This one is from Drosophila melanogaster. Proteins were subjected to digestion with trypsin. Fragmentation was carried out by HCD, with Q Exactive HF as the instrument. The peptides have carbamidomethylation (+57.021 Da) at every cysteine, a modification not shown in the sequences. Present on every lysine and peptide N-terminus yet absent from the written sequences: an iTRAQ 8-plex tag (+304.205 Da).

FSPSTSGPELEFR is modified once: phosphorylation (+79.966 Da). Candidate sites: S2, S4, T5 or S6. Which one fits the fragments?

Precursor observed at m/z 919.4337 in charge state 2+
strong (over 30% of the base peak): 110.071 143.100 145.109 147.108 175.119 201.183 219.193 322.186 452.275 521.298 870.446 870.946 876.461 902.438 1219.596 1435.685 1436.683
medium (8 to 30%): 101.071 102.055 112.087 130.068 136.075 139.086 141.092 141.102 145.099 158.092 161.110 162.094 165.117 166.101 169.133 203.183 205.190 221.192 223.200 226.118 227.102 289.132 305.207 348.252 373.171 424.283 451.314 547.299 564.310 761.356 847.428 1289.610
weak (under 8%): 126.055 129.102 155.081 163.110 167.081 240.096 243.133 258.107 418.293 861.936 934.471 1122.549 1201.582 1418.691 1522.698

It is S2, and not S4, that fits y10 at 1122.549 and y11 at 1219.596. y10 at 1122.549 and y11 at 1219.596: consistent with S2, not with T5. Checked against y8 at 934.471, y10 at 1122.549 and y11 at 1219.596: S2 fits, no fit for S6. The location is S2: FS(ph)PSTSGPELEFR.

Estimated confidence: firm, 99%
Peak labels:
mz,ion
102.055,imm E
112.087,imm R-NH3
158.092,y1-NH3
175.119,y1
322.186,y2
373.171,internal PSTS
424.283,a1
452.275,b1
521.298,b2-H3PO4
564.310,y4
847.428,y7
870.446,precursor-H3PO4++
870.946,precursor-H3PO4++ isotope
934.471,y8
1122.549,y10
1201.582,y11-H2O
1219.596,y11
1418.691,b11-H3PO4